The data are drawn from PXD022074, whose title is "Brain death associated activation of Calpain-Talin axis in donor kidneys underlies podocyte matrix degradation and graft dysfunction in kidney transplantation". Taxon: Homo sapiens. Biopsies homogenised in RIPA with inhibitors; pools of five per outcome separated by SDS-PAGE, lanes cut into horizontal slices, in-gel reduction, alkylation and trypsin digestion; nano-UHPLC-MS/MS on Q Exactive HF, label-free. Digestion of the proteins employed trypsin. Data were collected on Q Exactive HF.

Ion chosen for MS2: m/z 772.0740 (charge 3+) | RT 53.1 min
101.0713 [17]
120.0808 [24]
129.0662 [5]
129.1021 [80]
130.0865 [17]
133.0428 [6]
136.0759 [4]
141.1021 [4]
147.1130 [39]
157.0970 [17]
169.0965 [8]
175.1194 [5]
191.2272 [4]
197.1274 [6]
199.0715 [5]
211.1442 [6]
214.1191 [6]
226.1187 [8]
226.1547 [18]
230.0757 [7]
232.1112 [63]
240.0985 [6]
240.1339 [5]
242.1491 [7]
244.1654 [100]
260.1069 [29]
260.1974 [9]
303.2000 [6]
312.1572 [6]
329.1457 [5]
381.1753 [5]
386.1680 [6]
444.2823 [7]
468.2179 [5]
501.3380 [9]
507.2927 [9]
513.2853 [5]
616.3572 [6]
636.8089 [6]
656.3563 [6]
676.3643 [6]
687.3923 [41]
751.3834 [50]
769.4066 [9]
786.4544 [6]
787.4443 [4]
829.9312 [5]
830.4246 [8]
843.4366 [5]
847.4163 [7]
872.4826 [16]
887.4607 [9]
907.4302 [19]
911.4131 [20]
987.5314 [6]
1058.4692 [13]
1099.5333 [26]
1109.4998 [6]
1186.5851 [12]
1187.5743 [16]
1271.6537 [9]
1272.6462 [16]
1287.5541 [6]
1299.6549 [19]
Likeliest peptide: (pyro)-QLSSEKLMDKEQQVADLQLK (90%)
Monoisotopic mass: 2313.1886 Da | Error: +5.0 ppm | Explained intensity: 30% | Bond coverage: 9 of 19 | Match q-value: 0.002 | Neutral mass: 2313.200 Da | Order not fixed by the main ion series: Q1-S3, S4-K6, M8-E11, Q12-V14, L17-Q18
Fragment annotation: 101.0713 (imm. Q), 129.1021 (y1-H2O), 130.0865 (y1-NH3), 147.1130 (y1), 197.1274 (a2), 260.1974 (y2), 312.1572 (b3), 381.1753 (b4-H2O), 501.3380 (y4), 513.2853 (y9-NH3²⁺), 616.3572 (y5), 636.8089 (b11²⁺), 687.3923 (y6), 769.4066 (b7), 829.9312 (y14²⁺), 907.4302 (b16²⁺)